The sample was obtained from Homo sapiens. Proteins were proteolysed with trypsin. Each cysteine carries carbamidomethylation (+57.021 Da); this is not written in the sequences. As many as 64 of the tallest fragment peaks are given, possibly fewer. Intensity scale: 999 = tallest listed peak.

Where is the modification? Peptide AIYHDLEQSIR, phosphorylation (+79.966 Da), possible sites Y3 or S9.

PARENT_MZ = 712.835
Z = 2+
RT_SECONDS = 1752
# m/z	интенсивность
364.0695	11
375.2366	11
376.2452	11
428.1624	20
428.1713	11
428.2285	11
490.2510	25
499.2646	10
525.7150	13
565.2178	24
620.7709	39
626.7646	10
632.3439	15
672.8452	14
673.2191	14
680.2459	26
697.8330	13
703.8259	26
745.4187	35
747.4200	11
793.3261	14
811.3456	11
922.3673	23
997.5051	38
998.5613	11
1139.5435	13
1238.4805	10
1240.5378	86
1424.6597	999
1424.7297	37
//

Site assignment: Y3 (AIY[Phospho]HDLEQSIR). Placement on Y3 fits b5 at 680.2459, y6 at 745.4187 and y8 at 997.5051; placement on S9 does not.

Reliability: 99%
Ion assignments:
375.2366 y3
428.1624 b3
490.2510 y8-H2O++
499.2646 y8++
525.7150 b8++
565.2178 b4
620.7709 y9++
632.3439 y5
680.2459 b5
703.8259 parent-H2O++
745.4187 y6
793.3261 b6
922.3673 b7
997.5051 y8
1240.5378 y9
1424.6597 parent